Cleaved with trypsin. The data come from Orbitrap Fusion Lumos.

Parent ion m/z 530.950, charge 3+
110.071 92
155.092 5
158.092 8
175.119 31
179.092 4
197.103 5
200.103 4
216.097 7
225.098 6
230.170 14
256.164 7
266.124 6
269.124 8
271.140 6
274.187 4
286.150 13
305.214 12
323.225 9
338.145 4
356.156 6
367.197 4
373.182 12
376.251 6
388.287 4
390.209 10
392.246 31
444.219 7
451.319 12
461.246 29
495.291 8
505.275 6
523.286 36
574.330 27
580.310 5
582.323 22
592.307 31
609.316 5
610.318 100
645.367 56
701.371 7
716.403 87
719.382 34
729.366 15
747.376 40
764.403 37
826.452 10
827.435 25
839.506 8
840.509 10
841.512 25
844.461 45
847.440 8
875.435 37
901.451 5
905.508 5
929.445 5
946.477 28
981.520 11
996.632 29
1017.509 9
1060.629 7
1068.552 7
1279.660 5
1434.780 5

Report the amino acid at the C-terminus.
Residue: arginine (R).

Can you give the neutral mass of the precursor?
It is 1589.828 Da, since (m/z − 1.00728) × 3 gives that value.

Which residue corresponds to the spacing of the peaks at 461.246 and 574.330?
The residue matching the gap of 113.084 is leucine or isoleucine (L/I), residue mass 113.084.

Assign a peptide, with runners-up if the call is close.
* [TMTpro]-SMSHQAAIASQR	high

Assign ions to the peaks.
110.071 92 H immonium
155.092 5 ?
158.092 8 y1-NH3
175.119 31 y1
179.092 4 ?
197.103 5 int(SH-CO)
200.103 4 int(QA)
216.097 7 int(SQ)
225.098 6 int(SH)
230.170 14 ?
256.164 7 int(AAI)
266.124 6 int(HQ)
269.124 8 ?
271.140 6 int(QAA)
274.187 4 ?
286.150 13 y2-NH3
305.214 12 cleaved tag
323.225 9 ?
338.145 4 ?
356.156 6 ?
367.197 4 ?
373.182 12 y3-NH3
376.251 6 ?
388.287 4 ?
390.209 10 y3
392.246 31 b1
444.219 7 y4-NH3
451.319 12 ?
461.246 29 y4
495.291 8 a2
505.275 6 b2-H2O
523.286 36 b2
574.330 27 y5
580.310 5 ?
582.323 22 a3
592.307 31 b3-H2O
609.316 5 ?
610.318 100 b3
645.367 56 y6
701.371 7 ?
716.403 87 y7
719.382 34 a4
729.366 15 b4-H2O
747.376 40 b4
764.403 37 ?
826.452 10 y8-H2O
827.435 25 y8-NH3
839.506 8 ?
840.509 10 ?
841.512 25 ?
844.461 45 y8
847.440 8 a5
875.435 37 b5
901.451 5 ?
905.508 5 ?
929.445 5 b6-NH3
946.477 28 b6
981.520 11 y9
996.632 29 ?
1017.509 9 b7
1060.629 7 ?
1068.552 7 y10
1279.660 5 ?
1434.780 5 ?

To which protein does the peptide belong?
Vacuolar protein sorting-associated protein 26B (Vps26b, Q8C0E2), residues 302 to 313.

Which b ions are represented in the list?
b1, b2, b3, b4, b5, b6 and b7.

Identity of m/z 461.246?
m/z 461.246: y4, the last 4 residues (ASQR), charge 1+.